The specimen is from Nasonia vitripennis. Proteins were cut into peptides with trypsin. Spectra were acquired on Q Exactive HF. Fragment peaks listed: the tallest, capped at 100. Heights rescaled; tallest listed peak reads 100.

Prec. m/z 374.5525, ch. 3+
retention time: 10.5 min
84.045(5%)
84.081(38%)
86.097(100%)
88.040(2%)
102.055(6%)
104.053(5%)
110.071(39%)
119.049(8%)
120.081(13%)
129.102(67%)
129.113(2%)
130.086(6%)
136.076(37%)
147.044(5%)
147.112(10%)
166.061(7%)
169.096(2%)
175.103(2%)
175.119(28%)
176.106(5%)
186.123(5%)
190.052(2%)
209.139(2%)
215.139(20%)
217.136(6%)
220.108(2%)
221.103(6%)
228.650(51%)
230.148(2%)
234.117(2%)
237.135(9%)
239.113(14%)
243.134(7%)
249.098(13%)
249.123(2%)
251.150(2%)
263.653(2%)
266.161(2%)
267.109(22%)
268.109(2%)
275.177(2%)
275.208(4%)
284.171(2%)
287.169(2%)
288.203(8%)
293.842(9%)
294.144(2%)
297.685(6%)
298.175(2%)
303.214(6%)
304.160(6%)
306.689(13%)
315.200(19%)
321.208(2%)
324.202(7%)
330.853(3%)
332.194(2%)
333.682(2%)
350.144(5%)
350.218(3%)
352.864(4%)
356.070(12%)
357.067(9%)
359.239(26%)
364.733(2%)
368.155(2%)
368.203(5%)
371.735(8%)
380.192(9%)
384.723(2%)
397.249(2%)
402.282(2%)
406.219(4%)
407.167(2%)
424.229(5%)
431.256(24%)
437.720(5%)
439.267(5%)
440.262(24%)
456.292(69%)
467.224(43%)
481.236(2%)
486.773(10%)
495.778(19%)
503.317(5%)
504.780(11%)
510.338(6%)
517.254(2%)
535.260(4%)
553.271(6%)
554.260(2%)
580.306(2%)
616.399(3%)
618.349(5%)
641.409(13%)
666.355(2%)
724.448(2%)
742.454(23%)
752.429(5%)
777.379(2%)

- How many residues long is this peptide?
  Peptide length = 10 residues.

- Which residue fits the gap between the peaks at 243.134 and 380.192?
  Subtraction gives 137.058, which matches the residue mass of histidine (H) (137.059).

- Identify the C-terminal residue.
  Residue: arginine (R).

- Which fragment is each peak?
  y1 +R = 175.119, y2 +I = 288.203, y3 +A = 359.239, y4 +P = 456.292, y4++ = 228.650, y6 +GK = 641.409, y6++ = 321.208, y7 +T = 742.454, y7++ = 371.735, y8++ +H = 440.262, y8+++ = 293.842, y9++ +E = 504.780, b2 +IE = 243.134, b3 +H = 380.192, b4 +T = 481.236, b6 +GK = 666.355, b6++ = 333.682, y4-NH3 = 439.267, y7-H2O = 724.448, y8-H2O++ = 431.256, y9-H2O++ = 495.778, a2 = 215.139, PA internal = 169.096, GK internal = 186.123, HT-H2O internal = 221.103, HT internal = 239.113, EH-H2O internal = 249.098, EH internal = 267.109, TGK internal = 287.169, EHT-H2O internal = 350.144, EHT internal = 368.155, HTGK internal = 424.229, imm(E-H2O) = 84.045, imm(K-NH3) = 84.081, imm(L/I) = 86.097, imm(E) = 102.055, imm(H) = 110.071, imm(R) = 129.113

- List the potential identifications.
  IEHTGKPAIR
ID confidence: almost certain